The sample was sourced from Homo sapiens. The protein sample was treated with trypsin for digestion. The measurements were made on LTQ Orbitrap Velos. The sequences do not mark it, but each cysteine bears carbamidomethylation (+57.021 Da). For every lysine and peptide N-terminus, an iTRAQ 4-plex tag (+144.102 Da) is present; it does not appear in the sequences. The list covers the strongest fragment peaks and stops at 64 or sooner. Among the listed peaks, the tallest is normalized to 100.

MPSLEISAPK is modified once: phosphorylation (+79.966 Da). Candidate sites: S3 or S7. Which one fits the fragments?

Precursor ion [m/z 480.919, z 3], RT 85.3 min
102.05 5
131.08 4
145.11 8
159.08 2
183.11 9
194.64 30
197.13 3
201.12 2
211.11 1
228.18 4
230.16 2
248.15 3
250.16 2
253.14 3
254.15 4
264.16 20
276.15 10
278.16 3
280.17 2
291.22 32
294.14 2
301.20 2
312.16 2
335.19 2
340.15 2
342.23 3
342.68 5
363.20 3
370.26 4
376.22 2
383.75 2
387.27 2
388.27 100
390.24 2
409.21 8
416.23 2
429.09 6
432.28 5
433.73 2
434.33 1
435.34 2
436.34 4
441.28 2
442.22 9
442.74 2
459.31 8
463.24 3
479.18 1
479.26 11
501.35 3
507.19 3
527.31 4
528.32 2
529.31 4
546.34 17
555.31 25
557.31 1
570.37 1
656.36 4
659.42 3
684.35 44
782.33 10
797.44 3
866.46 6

MPS(ph)LEISAPK, with S3 as the site. The ion evidence from y(4) at 546.34, y(5) at 659.42 and b(5) at 782.33 matches a modified S3 and not a modification on S7.

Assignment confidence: 0.99
Ion assignments: immonium E at 102.05, internal SA-CO at 131.08, tag ion at 145.11, internal SA at 159.08, internal IS-H2O at 183.11, y(2)²⁺ at 194.64, internal IS at 201.12, y(3)²⁺ at 230.16, a(1) at 248.15, b(1) at 276.15, y(1) at 291.22, y(2)-H2O at 370.26, y(2) at 388.27, b(3)-H3PO4 at 442.22, y(3) at 459.31, internal PS(ph)LE at 507.19, y(4)-H2O at 528.32, y(4)-NH3 at 529.31, y(4) at 546.34, b(4)-H3PO4 at 555.31, y(5) at 659.42, b(5)-H3PO4 at 684.35, b(5) at 782.33, b(6)-H3PO4 at 797.44